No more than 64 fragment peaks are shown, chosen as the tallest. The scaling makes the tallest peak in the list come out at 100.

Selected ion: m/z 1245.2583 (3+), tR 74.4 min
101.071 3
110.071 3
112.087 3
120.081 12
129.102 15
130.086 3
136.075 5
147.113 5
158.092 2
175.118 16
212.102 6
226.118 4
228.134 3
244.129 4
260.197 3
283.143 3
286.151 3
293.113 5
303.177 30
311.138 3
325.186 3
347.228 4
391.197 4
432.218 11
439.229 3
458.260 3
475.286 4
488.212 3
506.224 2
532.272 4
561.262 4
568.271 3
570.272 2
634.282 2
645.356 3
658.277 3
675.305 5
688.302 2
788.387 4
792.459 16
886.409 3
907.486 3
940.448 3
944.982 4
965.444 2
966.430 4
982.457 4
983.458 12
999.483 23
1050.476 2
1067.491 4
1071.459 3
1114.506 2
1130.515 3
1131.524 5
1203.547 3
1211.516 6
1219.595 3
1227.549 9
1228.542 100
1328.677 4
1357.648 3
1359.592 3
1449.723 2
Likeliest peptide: FN[Deamidated]KDQQSAFYEILNM[Oxidation]PNLNEEQRN[Deamidated]GFIQSLK [good, 85%]; anything else [speculative, 15%]
Mods: deamidation on N2, oxidation on M15 and deamidation on N24; Formula: C164H249N43O55S; Mass error: -5.3 ppm; Explained intensity: 22%; Bonds covered: 11 of 30; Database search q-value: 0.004; Source protein: Immunoglobulin G-binding protein A (spa, P38507); Residues: 100-130; Taxon: Staphylococcus aureus; Precursor neutral mass: 3732.753 Da
Explained peaks:
101.071: Imm-Q
112.087: Imm-R-NH3
120.081: Imm-F
129.102: y1-H2O
130.086: y1-NH3
136.075: Imm-Y
147.113: y1
260.197: y2
347.228: y3
391.197: b3
458.260: y4-NH3
475.286: y4
488.212: b4-H2O
506.224: b4
634.282: b5
792.459: y7
907.486: y8
1359.592: b11
1449.723: y12

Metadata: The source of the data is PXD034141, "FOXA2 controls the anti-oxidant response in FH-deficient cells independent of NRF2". Source organism: Mus musculus. Sample conditions: strain: Fh1fl/fl cell line; material: cells; genotype: wild type (Fh1 floxed); time: 48 hours culture; extract: RIME immunoprecipitation, on-bead tryptic digest. Digestion of the proteins employed trypsin. Which instrument and fragmentation? Q Exactive HF and HCD.